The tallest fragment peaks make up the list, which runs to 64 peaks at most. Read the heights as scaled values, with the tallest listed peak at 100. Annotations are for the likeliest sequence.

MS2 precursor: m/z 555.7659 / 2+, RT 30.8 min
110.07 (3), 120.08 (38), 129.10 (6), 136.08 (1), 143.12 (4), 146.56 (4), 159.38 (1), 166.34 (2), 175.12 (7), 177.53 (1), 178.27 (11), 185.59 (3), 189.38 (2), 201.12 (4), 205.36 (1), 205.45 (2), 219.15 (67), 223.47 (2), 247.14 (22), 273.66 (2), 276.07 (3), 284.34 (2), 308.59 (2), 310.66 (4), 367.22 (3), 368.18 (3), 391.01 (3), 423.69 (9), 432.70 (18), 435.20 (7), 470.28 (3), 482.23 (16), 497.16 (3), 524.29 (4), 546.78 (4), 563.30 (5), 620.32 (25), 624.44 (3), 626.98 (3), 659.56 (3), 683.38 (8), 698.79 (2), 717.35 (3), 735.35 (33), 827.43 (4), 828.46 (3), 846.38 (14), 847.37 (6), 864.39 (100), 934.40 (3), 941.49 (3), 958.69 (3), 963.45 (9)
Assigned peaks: 175.12 (y(1)) | 435.20 (y(3)) | 563.30 (y(4)) | 620.32 (y(5)) | 310.66 (y(5)(2+)) | 735.35 (y(6)) | 368.18 (y(6)(2+)) | 864.39 (y(7)) | 432.70 (y(7)(2+)) | 963.45 (y(8)) | 482.23 (y(8)(2+)) | 247.14 (b(2)) | 846.38 (y(7)-H2O) | 847.37 (y(7)-NH3) | 423.69 (y(7)-H2O(2+)) | 219.15 (a(2)) | 120.08 (immonium F)
Candidates, best first: {"FVEDGKMER": "99%"}
Mods: none | Molecular formula: C47H75N13O16S | Explained intensity: 78% | Cleavages seen: 7 of 8 | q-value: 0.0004 | Source protein: AP-2 complex subunit beta (AP2B1, P63010) | Residues: 826-834 | Taxon: Homo sapiens | Neutral mass: 1109.517 Da | Stretches of unproven order: M7-E8

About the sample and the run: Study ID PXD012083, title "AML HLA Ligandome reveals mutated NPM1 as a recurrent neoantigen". The sample was prepared from Homo sapiens. Conditions of this sample: clinical group: acute myeloid leukemia; extract: HLA-bound peptides (immunoprecipitation). No protease was added before measurement. Fragmentation used: HCD.